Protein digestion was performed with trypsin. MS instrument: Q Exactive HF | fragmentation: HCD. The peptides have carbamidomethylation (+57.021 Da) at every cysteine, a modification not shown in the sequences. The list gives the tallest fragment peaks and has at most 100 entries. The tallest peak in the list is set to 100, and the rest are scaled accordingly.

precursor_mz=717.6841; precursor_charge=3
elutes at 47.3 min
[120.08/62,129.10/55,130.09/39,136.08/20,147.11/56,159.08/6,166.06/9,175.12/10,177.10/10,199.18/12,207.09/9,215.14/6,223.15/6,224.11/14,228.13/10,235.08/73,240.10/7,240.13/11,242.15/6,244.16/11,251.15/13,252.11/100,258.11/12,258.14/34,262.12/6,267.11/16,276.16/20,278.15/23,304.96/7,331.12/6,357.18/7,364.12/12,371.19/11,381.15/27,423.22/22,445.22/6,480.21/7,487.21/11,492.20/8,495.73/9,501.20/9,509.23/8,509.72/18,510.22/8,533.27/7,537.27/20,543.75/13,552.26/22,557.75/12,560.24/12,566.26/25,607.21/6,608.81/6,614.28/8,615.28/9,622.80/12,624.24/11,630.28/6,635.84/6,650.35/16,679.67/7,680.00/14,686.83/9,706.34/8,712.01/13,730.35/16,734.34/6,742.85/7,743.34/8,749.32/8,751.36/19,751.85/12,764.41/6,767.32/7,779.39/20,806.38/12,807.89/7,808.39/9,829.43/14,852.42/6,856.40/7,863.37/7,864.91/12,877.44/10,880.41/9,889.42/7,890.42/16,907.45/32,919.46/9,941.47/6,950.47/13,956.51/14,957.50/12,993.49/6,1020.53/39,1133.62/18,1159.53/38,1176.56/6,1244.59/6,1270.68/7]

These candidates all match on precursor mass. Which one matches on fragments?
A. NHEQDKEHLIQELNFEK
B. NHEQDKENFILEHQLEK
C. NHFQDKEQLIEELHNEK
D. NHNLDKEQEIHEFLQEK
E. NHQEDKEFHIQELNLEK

Choice A (NHEQDKEHLIQELNFEK). A count of matched b and y ions gives 24 for A, 9 for B, 4 for C, 5 for D and 8 for E.

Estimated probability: 0.99
Assigned peaks: 120.08 is Imm-F; 129.10 is y1-H2O; 130.09 is y1-NH3; 147.11 is y1; 223.15 is internal HL-CO; 224.11 is a2; 228.13 is internal LN; 235.08 is b2-NH3; 240.10 is internal EQ-H2O; 242.15 is internal IQ; 251.15 is internal HL; 252.11 is b2; 258.11 is internal EQ; 258.14 is y2-H2O; 262.12 is internal NF; 267.11 is internal HE; 276.16 is y2; 357.18 is internal ELN; 364.12 is b3-NH3; 381.15 is b3; 423.22 is y3; 445.22 is y7-H2O^2; 501.20 is b8-NH3^2; 509.72 is b8^2; 537.27 is y4; 557.75 is b9-NH3^2; 566.26 is b9^2; 607.21 is b5-NH3; 614.28 is b10-NH3^2; 622.80 is b10^2; 624.24 is b5; 635.84 is y10^2; 650.35 is y5; 679.67 is y16^3; 680.00 is y16^3 isotope; 686.83 is b11^2; 712.01 is p-NH3^3; 742.85 is b12-NH3^2; 751.36 is b12^2; 764.41 is y12^2; 779.39 is y6; 807.89 is b13^2; 808.39 is b13^2 isotope; 856.40 is b14-NH3^2; 863.37 is b7-H2O; 864.91 is b14^2; 877.44 is y14-NH3^2; 890.42 is y7-NH3; 907.45 is y7; 941.47 is y15-H2O^2; 950.47 is y15^2; 1020.53 is y8; 1133.62 is y9; 1244.59 is b10; 1270.68 is y10